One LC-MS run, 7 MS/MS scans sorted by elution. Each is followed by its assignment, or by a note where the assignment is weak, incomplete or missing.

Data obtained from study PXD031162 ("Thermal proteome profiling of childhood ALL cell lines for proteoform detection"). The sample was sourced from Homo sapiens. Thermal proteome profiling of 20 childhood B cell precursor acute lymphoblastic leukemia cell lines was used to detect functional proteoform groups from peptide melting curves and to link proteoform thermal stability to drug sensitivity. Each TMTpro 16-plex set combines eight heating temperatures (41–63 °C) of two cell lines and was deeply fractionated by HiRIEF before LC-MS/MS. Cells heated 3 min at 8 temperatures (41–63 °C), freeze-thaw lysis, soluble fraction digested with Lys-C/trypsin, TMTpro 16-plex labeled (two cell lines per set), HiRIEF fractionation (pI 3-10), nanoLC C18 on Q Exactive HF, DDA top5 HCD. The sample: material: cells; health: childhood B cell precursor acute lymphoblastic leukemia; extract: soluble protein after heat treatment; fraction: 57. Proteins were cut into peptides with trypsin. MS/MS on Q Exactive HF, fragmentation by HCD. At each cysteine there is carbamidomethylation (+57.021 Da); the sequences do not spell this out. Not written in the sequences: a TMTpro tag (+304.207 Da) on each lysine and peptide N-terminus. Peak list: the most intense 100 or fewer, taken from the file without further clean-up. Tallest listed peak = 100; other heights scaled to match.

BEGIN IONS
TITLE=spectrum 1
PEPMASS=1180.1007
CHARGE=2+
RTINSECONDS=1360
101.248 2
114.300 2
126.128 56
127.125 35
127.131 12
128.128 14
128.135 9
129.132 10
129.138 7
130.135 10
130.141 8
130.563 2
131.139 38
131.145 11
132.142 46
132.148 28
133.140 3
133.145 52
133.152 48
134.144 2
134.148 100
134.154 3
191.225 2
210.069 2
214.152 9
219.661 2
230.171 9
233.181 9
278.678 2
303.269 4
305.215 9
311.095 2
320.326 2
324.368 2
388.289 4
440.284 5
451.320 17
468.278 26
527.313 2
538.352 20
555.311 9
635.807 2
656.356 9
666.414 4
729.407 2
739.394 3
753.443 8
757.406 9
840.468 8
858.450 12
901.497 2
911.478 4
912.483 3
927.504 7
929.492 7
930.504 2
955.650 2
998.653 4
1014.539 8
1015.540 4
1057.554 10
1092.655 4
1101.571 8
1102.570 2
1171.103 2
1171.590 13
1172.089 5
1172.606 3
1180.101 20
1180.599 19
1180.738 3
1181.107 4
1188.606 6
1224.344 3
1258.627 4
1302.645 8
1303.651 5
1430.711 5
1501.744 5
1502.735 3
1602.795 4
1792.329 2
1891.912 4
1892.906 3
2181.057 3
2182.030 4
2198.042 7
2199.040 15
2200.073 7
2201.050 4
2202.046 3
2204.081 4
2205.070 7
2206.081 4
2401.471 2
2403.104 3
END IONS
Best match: YSTTTAQNSSSSSSQSK, firm, 99%
Elemental formula: C84[13C]14H161N23[15N]4O39
Theoretical neutral mass: 2358.1796 Da
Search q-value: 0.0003
From protein: DNA-dependent metalloprotease SPRTN (SPRTN, Q9H040)
Species: Homo sapiens
Stretches of unproven order: none
Marked peaks:
| m/z | ion |
|---|---|
| 126.128 | reporter |
| 127.125 | reporter |
| 127.131 | reporter |
| 128.128 | reporter |
| 128.135 | reporter |
| 129.132 | reporter |
| 129.138 | reporter |
| 130.135 | reporter |
| 130.141 | reporter |
| 131.139 | reporter |
| 131.145 | reporter |
| 132.142 | reporter |
| 132.148 | reporter |
| 133.140 | reporter |
| 133.145 | reporter |
| 133.152 | reporter |
| 134.144 | reporter |
| 134.148 | reporter |
| 134.154 | reporter |
| 305.215 | intact tag |
| 440.284 | a1 |
| 451.320 | y1 |
| 468.278 | b1 |
| 527.313 | a2 |
| 538.352 | y2 |
| 555.311 | b2 |
| 656.356 | b3 |
| 666.414 | y3 |
| 729.407 | a4 |
| 739.394 | b4-18 |
| 753.443 | y4 |
| 757.406 | b4 |
| 840.468 | y5 |
| 858.450 | b5 |
| 901.497 | a6 |
| 911.478 | b6-18 |
| 912.483 | b6-18 isotope |
| 927.504 | y6 |
| 929.492 | b6 |
| 1014.539 | y7 |
| 1015.540 | y7 isotope |
| 1057.554 | b7 |
| 1101.571 | y8 |
| 1102.570 | y8 isotope |
| 1171.103 | precursor-18^2 |
| 1171.590 | b8 |
| 1180.101 | precursor^2 |
| 1180.599 | precursor^2 isotope |
| 1181.107 | precursor^2 2nd isotope |
| 1188.606 | y9 |
| 1258.627 | b9 |
| 1302.645 | y10 |
| 1303.651 | y10 isotope |
| 1430.711 | y11 |
| 1501.744 | y12 |
| 1502.735 | y12 isotope |
| 1602.795 | y13 |
| 1891.912 | y16 |
| 1892.906 | y16 isotope |

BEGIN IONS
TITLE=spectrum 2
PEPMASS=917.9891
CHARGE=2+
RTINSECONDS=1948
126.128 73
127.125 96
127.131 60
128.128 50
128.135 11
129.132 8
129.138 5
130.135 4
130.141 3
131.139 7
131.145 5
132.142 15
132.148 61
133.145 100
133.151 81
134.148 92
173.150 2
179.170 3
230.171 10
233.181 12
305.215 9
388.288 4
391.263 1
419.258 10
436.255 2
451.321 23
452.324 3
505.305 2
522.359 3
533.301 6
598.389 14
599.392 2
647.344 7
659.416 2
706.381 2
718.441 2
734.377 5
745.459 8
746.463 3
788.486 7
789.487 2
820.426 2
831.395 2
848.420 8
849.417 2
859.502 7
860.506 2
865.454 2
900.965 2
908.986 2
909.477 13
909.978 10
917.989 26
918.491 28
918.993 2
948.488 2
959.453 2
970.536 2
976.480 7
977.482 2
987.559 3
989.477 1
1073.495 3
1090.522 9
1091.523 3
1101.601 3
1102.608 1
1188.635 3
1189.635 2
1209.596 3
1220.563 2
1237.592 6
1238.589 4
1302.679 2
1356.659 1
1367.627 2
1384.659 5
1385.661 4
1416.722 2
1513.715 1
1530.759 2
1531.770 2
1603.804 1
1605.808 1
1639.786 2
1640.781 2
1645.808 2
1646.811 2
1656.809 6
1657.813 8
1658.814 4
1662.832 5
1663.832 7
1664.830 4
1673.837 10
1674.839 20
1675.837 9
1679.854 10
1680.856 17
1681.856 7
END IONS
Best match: NNNSNQNFFK, firm, 99%
Elemental formula: C68[13C]14H125N19[15N]4O24
Theoretical neutral mass: 1833.9619 Da
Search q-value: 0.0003
From protein: General vesicular transport factor p115 (USO1, O60763)
Species: Homo sapiens
Stretches of unproven order: none
Marked peaks:
| m/z | ion |
|---|---|
| 126.128 | reporter |
| 127.125 | reporter |
| 127.131 | reporter |
| 128.128 | reporter |
| 128.135 | reporter |
| 129.132 | reporter |
| 129.138 | reporter |
| 130.135 | reporter |
| 130.141 | reporter |
| 131.139 | reporter |
| 131.145 | reporter |
| 132.142 | reporter |
| 132.148 | reporter |
| 133.145 | reporter |
| 133.151 | reporter |
| 134.148 | reporter |
| 305.215 | intact tag |
| 391.263 | a1 |
| 419.258 | b1 |
| 451.321 | y1 |
| 452.324 | y1 isotope |
| 505.305 | a2 |
| 533.301 | b2 |
| 598.389 | y2 |
| 599.392 | y2 isotope |
| 647.344 | b3 |
| 706.381 | a4 |
| 734.377 | b4 |
| 745.459 | y3 |
| 746.463 | y3 isotope |
| 820.426 | a5 |
| 831.395 | b5-17 |
| 848.420 | b5 |
| 849.417 | b5 isotope |
| 859.502 | y4 |
| 860.506 | y4 isotope |
| 908.986 | precursor-18^2 |
| 909.477 | precursor-17^2 |
| 909.978 | precursor-17^2 isotope |
| 917.989 | precursor^2 |
| 918.491 | precursor^2 isotope |
| 918.993 | precursor^2 2nd isotope |
| 948.488 | a6 |
| 959.453 | b6-17 |
| 970.536 | y5-17 |
| 976.480 | b6 |
| 977.482 | b6 isotope |
| 987.559 | y5 |
| 1073.495 | b7-17 |
| 1090.522 | b7 |
| 1091.523 | b7 isotope |
| 1101.601 | y6 |
| 1102.608 | y6 isotope |
| 1188.635 | y7 |
| 1189.635 | y7 isotope |
| 1209.596 | a8 |
| 1220.563 | b8-17 |
| 1237.592 | b8 |
| 1238.589 | b8 isotope |
| 1302.679 | y8 |
| 1356.659 | a9 |
| 1367.627 | b9-17 |
| 1384.659 | b9 |
| 1385.661 | b9 isotope |
| 1416.722 | y9 |

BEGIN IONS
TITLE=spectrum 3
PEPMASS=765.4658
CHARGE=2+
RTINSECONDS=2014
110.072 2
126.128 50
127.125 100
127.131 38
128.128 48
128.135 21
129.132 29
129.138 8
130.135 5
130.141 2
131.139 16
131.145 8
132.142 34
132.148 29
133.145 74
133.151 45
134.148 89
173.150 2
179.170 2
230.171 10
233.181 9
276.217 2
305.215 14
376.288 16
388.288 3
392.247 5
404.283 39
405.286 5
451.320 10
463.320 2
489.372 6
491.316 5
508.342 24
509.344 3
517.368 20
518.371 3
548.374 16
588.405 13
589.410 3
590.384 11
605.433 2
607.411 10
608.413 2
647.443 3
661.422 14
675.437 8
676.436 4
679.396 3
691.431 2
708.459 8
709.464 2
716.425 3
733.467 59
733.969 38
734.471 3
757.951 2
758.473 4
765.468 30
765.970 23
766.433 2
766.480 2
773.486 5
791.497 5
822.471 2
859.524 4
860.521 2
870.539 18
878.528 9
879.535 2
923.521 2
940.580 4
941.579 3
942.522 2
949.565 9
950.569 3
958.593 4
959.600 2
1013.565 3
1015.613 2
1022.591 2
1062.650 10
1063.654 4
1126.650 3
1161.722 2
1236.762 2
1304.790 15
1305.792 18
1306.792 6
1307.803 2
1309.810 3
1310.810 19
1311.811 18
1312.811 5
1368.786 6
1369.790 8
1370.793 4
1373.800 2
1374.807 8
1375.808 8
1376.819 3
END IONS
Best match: VIASM[Oxidation]TVGK, firm, 99%
Elemental formula: C55[13C]14H122N12[15N]4O19S
Theoretical neutral mass: 1528.9144 Da
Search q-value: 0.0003
From protein: AP-1 complex subunit beta-1 (AP1B1, Q10567)
Species: Homo sapiens
Stretches of unproven order: none
Marked peaks:
| m/z | ion |
|---|---|
| 126.128 | reporter |
| 127.125 | reporter |
| 127.131 | reporter |
| 128.128 | reporter |
| 128.135 | reporter |
| 129.132 | reporter |
| 129.138 | reporter |
| 130.135 | reporter |
| 130.141 | reporter |
| 131.139 | reporter |
| 131.145 | reporter |
| 132.142 | reporter |
| 132.148 | reporter |
| 133.145 | reporter |
| 133.151 | reporter |
| 134.148 | reporter |
| 305.215 | intact tag |
| 376.288 | a1 |
| 404.283 | b1 |
| 405.286 | b1 isotope |
| 451.320 | y1 |
| 489.372 | a2 |
| 491.316 | y2-17 |
| 508.342 | y2 |
| 509.344 | y2 isotope |
| 517.368 | b2 |
| 518.371 | b2 isotope |
| 588.405 | b3 |
| 589.410 | b3 isotope |
| 590.384 | y3-17 |
| 607.411 | y3 |
| 608.413 | y3 isotope |
| 647.443 | a4 |
| 675.437 | b4 |
| 691.431 | y4-17 |
| 708.459 | y4 |
| 709.464 | y4 isotope |
| 733.467 | precursor-64^2 |
| 733.969 | precursor-64^2 isotope |
| 734.471 | precursor-64^2 2nd isotope |
| 765.468 | precursor^2 |
| 765.970 | precursor^2 isotope |
| 791.497 | y5-64 |
| 822.471 | b5 |
| 859.524 | b6-64 |
| 860.521 | b6-64 isotope |
| 878.528 | y6-64 |
| 879.535 | y6-64 isotope |
| 923.521 | b6 |
| 942.522 | y6 |
| 949.565 | y7-64 |
| 950.569 | y7-64 isotope |
| 958.593 | b7-64 |
| 959.600 | b7-64 isotope |
| 1013.565 | y7 |
| 1015.613 | b8-64 |
| 1022.591 | b7 |
| 1062.650 | y8-64 |
| 1063.654 | y8-64 isotope |
| 1126.650 | y8 |
Likely interfering peptide: SVVAPPGAPK (2+), giving y2 548.374, b4 661.422, y4 676.436, b5 758.473, y5 773.486, y6 870.539, y7 941.579

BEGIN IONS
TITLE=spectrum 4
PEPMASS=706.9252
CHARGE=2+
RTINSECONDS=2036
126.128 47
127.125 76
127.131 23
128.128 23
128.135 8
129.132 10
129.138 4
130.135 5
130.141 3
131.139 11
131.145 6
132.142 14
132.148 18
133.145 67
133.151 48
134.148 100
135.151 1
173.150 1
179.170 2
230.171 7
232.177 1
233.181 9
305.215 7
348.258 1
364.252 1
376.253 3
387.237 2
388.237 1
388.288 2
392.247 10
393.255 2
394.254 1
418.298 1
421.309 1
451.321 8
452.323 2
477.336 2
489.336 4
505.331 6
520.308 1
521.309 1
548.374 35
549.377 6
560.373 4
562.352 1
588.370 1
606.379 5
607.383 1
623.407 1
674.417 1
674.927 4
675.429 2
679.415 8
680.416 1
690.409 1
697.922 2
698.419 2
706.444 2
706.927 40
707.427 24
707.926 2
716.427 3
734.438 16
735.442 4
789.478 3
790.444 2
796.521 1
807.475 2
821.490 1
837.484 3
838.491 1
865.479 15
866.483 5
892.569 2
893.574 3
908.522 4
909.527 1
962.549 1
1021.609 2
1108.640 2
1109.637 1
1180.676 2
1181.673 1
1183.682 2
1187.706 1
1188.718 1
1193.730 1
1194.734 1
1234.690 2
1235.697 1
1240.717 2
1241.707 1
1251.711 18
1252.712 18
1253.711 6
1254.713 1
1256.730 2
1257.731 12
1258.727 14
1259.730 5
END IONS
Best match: SISCLPK, fair, 75%
Marked peaks:
| m/z | ion |
|---|---|
| 126.128 | reporter |
| 127.125 | reporter |
| 127.131 | reporter |
| 128.128 | reporter |
| 128.135 | reporter |
| 129.132 | reporter |
| 129.138 | reporter |
| 130.135 | reporter |
| 130.141 | reporter |
| 131.139 | reporter |
| 131.145 | reporter |
| 132.142 | reporter |
| 132.148 | reporter |
| 133.145 | reporter |
| 133.151 | reporter |
| 134.148 | reporter |
| 135.151 | reporter |
| 305.215 | intact tag |
| 364.252 | a1 |
| 392.247 | b1 |
| 451.321 | y1 |
| 452.323 | y1 isotope |
| 477.336 | a2 |
| 505.331 | b2 |
| 548.374 | y2 |
| 549.377 | y2 isotope |
| 697.922 | precursor-18^2 |
| 698.419 | precursor-17^2 |
| 706.927 | precursor^2 |
| 707.427 | precursor^2 isotope |
| 707.926 | precursor^2 2nd isotope |
| 821.490 | y4 |
| 837.484 | a5 |
| 838.491 | a5 isotope |
| 865.479 | b5 |
| 866.483 | b5 isotope |
| 908.522 | y5 |
| 909.527 | y5 isotope |
| 1021.609 | y6 |

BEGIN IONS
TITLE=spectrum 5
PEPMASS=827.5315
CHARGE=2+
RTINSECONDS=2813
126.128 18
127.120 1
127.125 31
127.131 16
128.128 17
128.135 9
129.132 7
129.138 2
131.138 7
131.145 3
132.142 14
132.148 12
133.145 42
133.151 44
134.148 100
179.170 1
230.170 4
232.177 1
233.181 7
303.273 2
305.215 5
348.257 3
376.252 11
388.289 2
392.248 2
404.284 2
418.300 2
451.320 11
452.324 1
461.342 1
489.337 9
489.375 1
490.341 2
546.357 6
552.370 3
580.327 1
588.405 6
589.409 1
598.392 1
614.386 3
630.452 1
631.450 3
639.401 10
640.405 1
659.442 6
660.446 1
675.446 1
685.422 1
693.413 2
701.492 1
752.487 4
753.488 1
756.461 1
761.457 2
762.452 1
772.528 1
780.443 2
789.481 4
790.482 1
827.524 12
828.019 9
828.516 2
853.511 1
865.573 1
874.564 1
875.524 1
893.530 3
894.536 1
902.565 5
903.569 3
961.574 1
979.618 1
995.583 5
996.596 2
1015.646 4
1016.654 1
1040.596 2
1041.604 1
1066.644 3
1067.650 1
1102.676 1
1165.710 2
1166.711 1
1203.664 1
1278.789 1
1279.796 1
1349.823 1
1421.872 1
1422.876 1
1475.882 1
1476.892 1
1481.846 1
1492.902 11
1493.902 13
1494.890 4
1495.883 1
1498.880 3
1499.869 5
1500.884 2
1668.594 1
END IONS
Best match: ALVSNLISTK, good, 90%
Elemental formula: C62[13C]14H134N14[15N]4O21
Theoretical neutral mass: 1653.0322 Da
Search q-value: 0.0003
From protein: Nesprin-2 (SYNE2, Q8WXH0)
Species: Homo sapiens
Stretches of unproven order: none
Marked peaks:
| m/z | ion |
|---|---|
| 126.128 | reporter |
| 127.120 | reporter |
| 127.125 | reporter |
| 127.131 | reporter |
| 128.128 | reporter |
| 128.135 | reporter |
| 129.132 | reporter |
| 129.138 | reporter |
| 131.138 | reporter |
| 131.145 | reporter |
| 132.142 | reporter |
| 132.148 | reporter |
| 133.145 | reporter |
| 133.151 | reporter |
| 134.148 | reporter |
| 305.215 | intact tag |
| 348.257 | a1 |
| 376.252 | b1 |
| 451.320 | y1 |
| 452.324 | y1 isotope |
| 461.342 | a2 |
| 489.337 | b2 |
| 490.341 | b2 isotope |
| 552.370 | y2 |
| 588.405 | b3 |
| 589.409 | b3 isotope |
| 639.401 | y3 |
| 640.405 | y3 isotope |
| 675.446 | b4 |
| 752.487 | y4 |
| 753.488 | y4 isotope |
| 789.481 | b5 |
| 790.482 | b5 isotope |
| 827.524 | precursor^2 |
| 828.019 | precursor^2 isotope |
| 828.516 | precursor^2 2nd isotope |
| 865.573 | y5 |
| 874.564 | a6 |
| 902.565 | b6 |
| 903.569 | b6 isotope |
| 979.618 | y6 |
| 1015.646 | b7 |
| 1016.654 | b7 isotope |
| 1066.644 | y7 |
| 1067.650 | y7 isotope |
| 1102.676 | b8 |
| 1165.710 | y8 |
| 1166.711 | y8 isotope |
| 1278.789 | y9 |
| 1279.796 | y9 isotope |
Likely interfering peptide: STSLSLFYK (2+), giving b3 580.327, y2 614.386, b4 693.413, y3 761.457, b5 780.443, b6 893.530, y5 961.574, b7 1040.596, b8 1203.664

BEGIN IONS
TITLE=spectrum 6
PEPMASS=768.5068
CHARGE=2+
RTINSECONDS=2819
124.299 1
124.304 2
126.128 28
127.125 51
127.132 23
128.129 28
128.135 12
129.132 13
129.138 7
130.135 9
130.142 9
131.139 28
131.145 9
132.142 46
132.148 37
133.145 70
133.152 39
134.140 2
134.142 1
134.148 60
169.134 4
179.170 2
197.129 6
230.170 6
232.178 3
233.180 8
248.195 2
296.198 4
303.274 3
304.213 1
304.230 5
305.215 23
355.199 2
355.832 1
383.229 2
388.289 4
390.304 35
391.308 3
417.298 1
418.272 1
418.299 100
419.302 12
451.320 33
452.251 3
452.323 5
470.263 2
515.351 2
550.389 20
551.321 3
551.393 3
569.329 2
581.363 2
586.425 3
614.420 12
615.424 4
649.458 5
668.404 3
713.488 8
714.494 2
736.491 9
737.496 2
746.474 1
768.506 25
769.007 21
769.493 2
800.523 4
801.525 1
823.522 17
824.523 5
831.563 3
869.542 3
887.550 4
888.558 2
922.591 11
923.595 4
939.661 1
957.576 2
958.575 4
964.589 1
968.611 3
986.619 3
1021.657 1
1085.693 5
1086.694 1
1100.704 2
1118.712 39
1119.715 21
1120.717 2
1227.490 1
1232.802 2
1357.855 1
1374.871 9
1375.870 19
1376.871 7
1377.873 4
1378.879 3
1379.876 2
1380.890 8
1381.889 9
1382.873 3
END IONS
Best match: LPVVSSVVK, firm, 99%
Elemental formula: C59[13C]14H128N12[15N]4O18
Theoretical neutral mass: 1534.9944 Da
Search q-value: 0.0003
From protein: Zinc finger CCCH domain-containing protein 14 (ZC3H14, Q6PJT7)
Species: Homo sapiens
Stretches of unproven order: none
Marked peaks:
| m/z | ion |
|---|---|
| 126.128 | reporter |
| 127.125 | reporter |
| 127.132 | reporter |
| 128.129 | reporter |
| 128.135 | reporter |
| 129.132 | reporter |
| 129.138 | reporter |
| 130.135 | reporter |
| 130.142 | reporter |
| 131.139 | reporter |
| 131.145 | reporter |
| 132.142 | reporter |
| 132.148 | reporter |
| 133.145 | reporter |
| 133.152 | reporter |
| 134.140 | reporter |
| 134.142 | reporter |
| 134.148 | reporter |
| 169.134 | internal PV-28 |
| 197.129 | internal PV |
| 296.198 | internal PVV |
| 305.215 | intact tag |
| 383.229 | internal PVVS |
| 390.304 | a1 |
| 391.308 | a1 isotope |
| 418.299 | b1 |
| 419.302 | b1 isotope |
| 451.320 | y1 |
| 452.323 | y1 isotope |
| 470.263 | internal PVVSS |
| 515.351 | b2 |
| 550.389 | y2 |
| 551.393 | y2 isotope |
| 569.329 | internal PVVSSV |
| 586.425 | a3 |
| 614.420 | b3 |
| 615.424 | b3 isotope |
| 649.458 | y3 |
| 713.488 | b4 |
| 714.494 | b4 isotope |
| 736.491 | y4 |
| 737.496 | y4 isotope |
| 768.506 | precursor^2 |
| 769.007 | precursor^2 isotope |
| 800.523 | b5 |
| 801.525 | b5 isotope |
| 823.522 | y5 |
| 824.523 | y5 isotope |
| 869.542 | b6-18 |
| 887.550 | b6 |
| 888.558 | b6 isotope |
| 922.591 | y6 |
| 923.595 | y6 isotope |
| 968.611 | b7-18 |
| 986.619 | b7 |
| 1021.657 | y7 |
| 1085.693 | b8 |
| 1086.694 | b8 isotope |
| 1100.704 | y8-18 |
| 1118.712 | y8 |
| 1119.715 | y8 isotope |
| 1120.717 | y8 2nd isotope |

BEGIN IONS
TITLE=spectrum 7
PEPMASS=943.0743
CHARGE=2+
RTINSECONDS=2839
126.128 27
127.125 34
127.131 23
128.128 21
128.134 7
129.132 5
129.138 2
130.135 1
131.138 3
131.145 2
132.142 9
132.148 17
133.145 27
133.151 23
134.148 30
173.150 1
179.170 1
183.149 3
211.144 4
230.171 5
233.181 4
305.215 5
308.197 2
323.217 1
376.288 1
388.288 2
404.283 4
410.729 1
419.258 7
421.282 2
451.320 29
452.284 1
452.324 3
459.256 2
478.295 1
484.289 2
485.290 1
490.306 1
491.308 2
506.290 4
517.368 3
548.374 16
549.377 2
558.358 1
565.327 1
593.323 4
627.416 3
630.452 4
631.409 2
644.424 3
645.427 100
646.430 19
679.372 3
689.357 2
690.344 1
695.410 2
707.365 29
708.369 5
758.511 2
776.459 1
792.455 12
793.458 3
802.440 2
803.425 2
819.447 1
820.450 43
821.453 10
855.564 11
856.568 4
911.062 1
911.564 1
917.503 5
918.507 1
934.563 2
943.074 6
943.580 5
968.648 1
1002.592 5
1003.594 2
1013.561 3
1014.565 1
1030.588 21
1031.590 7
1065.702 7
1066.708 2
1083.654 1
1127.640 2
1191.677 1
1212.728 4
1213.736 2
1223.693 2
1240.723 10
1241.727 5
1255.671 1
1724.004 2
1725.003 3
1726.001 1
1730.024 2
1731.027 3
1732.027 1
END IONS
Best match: NSSNLPLPLPPK, firm, 99%
Elemental formula: C74[13C]14H147N17[15N]4O23
Theoretical neutral mass: 1884.1330 Da
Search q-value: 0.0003
From protein: Phosphatidylinositol 4,5-bisphosphate 3-kinase catalytic subunit beta isoform (PIK3CB, P42338)
Species: Homo sapiens
Stretches of unproven order: none
Marked peaks:
| m/z | ion |
|---|---|
| 126.128 | reporter |
| 127.125 | reporter |
| 127.131 | reporter |
| 128.128 | reporter |
| 128.134 | reporter |
| 129.132 | reporter |
| 129.138 | reporter |
| 130.135 | reporter |
| 131.138 | reporter |
| 131.145 | reporter |
| 132.142 | reporter |
| 132.148 | reporter |
| 133.145 | reporter |
| 133.151 | reporter |
| 134.148 | reporter |
| 183.149 | internal LP-28 |
| 211.144 | internal LP |
| 305.215 | intact tag |
| 308.197 | internal PLP |
| 419.258 | b1 |
| 421.282 | internal LPLP |
| 451.320 | y1 |
| 452.324 | y1 isotope |
| 478.295 | a2 |
| 506.290 | b2 |
| 548.374 | y2 |
| 549.377 | y2 isotope |
| 565.327 | a3 |
| 593.323 | b3 |
| 627.416 | y3-18 |
| 645.427 | y3 |
| 646.430 | y3 isotope |
| 679.372 | a4 |
| 689.357 | b4-18 |
| 690.344 | b4-17 |
| 707.365 | b4 |
| 708.369 | b4 isotope |
| 758.511 | y4 |
| 792.455 | a5 |
| 793.458 | a5 isotope |
| 802.440 | b5-18 |
| 803.425 | b5-17 |
| 820.450 | b5 |
| 821.453 | b5 isotope |
| 855.564 | y5 |
| 856.568 | y5 isotope |
| 917.503 | b6 |
| 918.507 | b6 isotope |
| 934.563 | precursor-17^2 |
| 943.074 | precursor^2 |
| 943.580 | precursor^2 isotope |
| 968.648 | y6 |
| 1002.592 | a7 |
| 1003.594 | a7 isotope |
| 1013.561 | b7-17 |
| 1014.565 | b7-17 isotope |
| 1030.588 | b7 |
| 1031.590 | b7 isotope |
| 1065.702 | y7 |
| 1066.708 | y7 isotope |
| 1127.640 | b8 |
| 1212.728 | a9 |
| 1213.736 | a9 isotope |
| 1223.693 | b9-17 |
| 1240.723 | b9 |
| 1241.727 | b9 isotope |